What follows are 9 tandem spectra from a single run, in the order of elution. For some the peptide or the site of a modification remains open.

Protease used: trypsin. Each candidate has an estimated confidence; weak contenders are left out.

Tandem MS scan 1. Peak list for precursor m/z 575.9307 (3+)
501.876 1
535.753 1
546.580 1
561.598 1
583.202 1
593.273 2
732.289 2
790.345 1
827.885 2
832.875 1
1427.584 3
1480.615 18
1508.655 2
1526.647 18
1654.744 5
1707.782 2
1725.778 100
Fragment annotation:
732.289,b14-NH3++
790.345,b15++
827.885,y15++
1427.584,y13
1480.615,b14
1508.655,y14-H2O
1526.647,y14
1654.744,y15
1725.778,parent
Candidate peptides:
1) AKVEDVVANGTNEDVK + a calcium ion in place of two protons (+37.947 Da) (site open), probability 0.30

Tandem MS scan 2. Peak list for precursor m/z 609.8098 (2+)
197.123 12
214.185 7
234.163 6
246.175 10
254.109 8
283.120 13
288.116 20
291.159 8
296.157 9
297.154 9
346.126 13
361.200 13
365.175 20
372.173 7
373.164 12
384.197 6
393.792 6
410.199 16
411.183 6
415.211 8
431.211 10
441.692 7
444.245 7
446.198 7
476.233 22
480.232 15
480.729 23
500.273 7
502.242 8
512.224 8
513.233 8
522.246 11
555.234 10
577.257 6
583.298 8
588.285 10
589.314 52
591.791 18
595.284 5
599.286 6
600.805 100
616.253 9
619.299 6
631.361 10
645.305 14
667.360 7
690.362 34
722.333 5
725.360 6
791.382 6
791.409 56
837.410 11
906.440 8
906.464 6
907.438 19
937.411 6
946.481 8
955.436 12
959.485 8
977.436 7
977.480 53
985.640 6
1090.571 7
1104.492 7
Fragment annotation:
288.116,internal ADT
296.157,b3-NH3
410.199,b4-H2O
411.183,b4-NH3
431.211,internal DTTL
476.233,y4
480.232,y9-H2O++
480.729,y9-NH3++
589.314,y5
600.805,parent-H2O++
690.362,y6
791.409,y7
906.440,y8
955.436,b9-H2O
977.480,y9
1090.571,y10
Candidate peptides:
1) QLADTTLDDVK, probability 0.99

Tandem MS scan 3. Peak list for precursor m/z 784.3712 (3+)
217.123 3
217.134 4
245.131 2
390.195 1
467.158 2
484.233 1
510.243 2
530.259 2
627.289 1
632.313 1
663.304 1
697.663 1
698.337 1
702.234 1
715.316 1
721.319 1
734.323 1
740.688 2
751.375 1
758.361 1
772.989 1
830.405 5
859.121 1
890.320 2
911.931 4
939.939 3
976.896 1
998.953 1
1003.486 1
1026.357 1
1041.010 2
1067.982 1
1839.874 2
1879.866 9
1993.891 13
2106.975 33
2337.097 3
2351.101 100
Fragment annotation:
217.134,a2
245.131,b2
530.259,b5
740.688,y20+++
939.939,y17++
1993.891,y18
2106.975,y19
2351.101,parent
Candidate peptides:
1) MILDGYGLNDRHDGNAVYEAK, probability 0.60

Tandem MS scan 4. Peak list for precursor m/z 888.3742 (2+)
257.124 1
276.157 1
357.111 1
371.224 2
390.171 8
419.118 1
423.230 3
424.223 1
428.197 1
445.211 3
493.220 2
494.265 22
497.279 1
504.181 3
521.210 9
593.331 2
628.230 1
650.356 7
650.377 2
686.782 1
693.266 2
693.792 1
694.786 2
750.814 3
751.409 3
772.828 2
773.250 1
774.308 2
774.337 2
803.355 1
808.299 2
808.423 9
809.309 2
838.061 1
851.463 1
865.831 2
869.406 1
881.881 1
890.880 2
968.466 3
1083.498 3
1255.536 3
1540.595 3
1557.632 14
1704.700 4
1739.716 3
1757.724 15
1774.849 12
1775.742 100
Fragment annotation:
390.171,b4
419.118,internal MGDD
423.230,y3
493.220,a5
494.265,y4
504.181,b5-NH3
521.210,b5
593.331,y5
650.356,y6
693.266,b7
693.792,y13++
750.814,y14++
751.409,y7
808.299,b8
808.423,y8
968.466,y9
1083.498,y10
1255.536,y12
1540.595,y15-NH3
1557.632,y15
1704.700,y16
1775.742,parent
Candidate peptides:
1) AFGNMGDDC(+57.02)GTGVAFTR, probability 0.99

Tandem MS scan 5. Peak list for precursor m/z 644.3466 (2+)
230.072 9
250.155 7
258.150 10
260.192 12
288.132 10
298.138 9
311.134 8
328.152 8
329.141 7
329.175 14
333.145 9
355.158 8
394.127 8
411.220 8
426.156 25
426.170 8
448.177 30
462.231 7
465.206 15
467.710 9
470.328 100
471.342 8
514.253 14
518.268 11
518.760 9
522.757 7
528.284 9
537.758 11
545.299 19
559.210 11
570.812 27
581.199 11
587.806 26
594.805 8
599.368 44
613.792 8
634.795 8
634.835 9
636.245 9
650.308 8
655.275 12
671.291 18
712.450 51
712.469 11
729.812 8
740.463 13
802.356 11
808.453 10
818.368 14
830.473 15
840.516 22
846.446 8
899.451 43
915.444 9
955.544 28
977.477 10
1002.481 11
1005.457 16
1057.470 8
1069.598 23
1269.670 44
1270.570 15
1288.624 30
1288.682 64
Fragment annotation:
260.192,y2
448.177,b4
470.328,y4
559.210,b5-NH3
570.812,y10++
599.368,y5
712.469,y6
818.368,b7
840.516,y7
955.544,y8
1069.598,y9
Candidate peptides:
1) FANDQLEPLIK, probability 0.99

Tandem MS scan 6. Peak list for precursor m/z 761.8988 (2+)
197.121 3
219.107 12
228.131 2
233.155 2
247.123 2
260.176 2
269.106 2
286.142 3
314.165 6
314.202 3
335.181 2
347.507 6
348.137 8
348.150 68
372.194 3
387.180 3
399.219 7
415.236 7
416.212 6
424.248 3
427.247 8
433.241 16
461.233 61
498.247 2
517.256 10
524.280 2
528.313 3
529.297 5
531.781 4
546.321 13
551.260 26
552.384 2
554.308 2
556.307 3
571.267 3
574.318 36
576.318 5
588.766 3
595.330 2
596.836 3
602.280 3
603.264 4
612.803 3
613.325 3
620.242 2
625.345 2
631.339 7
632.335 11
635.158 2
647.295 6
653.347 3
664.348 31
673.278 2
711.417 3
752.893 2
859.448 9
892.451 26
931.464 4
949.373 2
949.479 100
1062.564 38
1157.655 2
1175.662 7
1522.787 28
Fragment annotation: nothing assigned
Candidate peptides: unassigned

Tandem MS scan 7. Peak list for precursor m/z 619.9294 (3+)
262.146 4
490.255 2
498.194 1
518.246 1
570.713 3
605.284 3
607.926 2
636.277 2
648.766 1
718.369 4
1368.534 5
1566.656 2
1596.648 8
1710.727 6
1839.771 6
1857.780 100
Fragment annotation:
262.146,y2
490.255,y4
605.284,y5
718.369,y6
1368.534,b12
1566.656,y13
1596.648,b14
1710.727,y15
1857.780,parent
Candidate peptides:
1) FGSTFFNVSDLDLDSR with a calcium ion in place of two protons (+37.947 Da) (unlocalised), probability 0.40

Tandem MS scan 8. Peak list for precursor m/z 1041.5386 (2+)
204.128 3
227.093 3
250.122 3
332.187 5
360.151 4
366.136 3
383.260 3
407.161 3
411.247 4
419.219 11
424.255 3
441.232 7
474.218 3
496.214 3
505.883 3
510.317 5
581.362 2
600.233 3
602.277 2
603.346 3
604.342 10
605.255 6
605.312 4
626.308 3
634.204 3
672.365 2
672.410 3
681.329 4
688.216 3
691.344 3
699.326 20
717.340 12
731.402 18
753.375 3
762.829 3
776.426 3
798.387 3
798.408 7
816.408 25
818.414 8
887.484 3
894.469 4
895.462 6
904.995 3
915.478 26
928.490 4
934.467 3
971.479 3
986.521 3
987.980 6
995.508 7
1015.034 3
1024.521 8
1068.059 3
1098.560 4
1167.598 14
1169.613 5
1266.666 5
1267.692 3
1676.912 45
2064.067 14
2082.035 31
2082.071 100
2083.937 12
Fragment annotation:
332.187,y4
419.219,y5
603.346,y7
717.340,b6
731.402,y8
798.408,b7-H2O
816.408,b7
894.469,y9
895.462,b17-H2O++
915.478,b8
986.521,b9
995.508,y10
1167.598,y12
1266.666,y13
2082.071,parent
Candidate peptides:
1) (+43.01)-EYGPKVVVATTYQAISGAGK, probability 0.40

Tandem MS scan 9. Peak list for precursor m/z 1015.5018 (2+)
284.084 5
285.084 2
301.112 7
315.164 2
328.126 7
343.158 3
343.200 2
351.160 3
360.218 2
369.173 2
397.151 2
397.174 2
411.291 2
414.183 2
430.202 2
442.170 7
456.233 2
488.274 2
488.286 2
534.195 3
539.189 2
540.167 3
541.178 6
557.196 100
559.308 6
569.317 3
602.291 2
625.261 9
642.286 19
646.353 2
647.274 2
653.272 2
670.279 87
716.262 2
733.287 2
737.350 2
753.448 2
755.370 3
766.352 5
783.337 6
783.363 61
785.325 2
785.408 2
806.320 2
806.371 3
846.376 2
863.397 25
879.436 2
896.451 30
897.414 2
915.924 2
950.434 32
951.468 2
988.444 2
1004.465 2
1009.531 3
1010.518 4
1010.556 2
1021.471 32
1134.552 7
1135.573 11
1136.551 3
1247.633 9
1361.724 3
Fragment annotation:
301.112,internal AND
328.126,b3
343.158,internal NDI
343.200,y4-NH3
360.218,y4
411.291,internal IIIA
442.170,b4
488.286,y5
539.189,b5-H2O
540.167,b5-NH3
557.196,b5
559.308,y6
642.286,a6
646.353,y7
653.272,b6-NH3
670.279,b6
755.370,a7
766.352,b7-NH3
783.363,b7
806.371,y8
846.376,y9-NH3
863.397,y9
879.436,b8-NH3
896.451,b8
950.434,y10
1004.465,y11-NH3
1009.531,b9
1021.471,y11
1134.552,y12
1247.633,y13
Candidate peptides:
1) C(+39.99)IANDIIIIASGC(+57.02)SAQAAAK, probability 0.70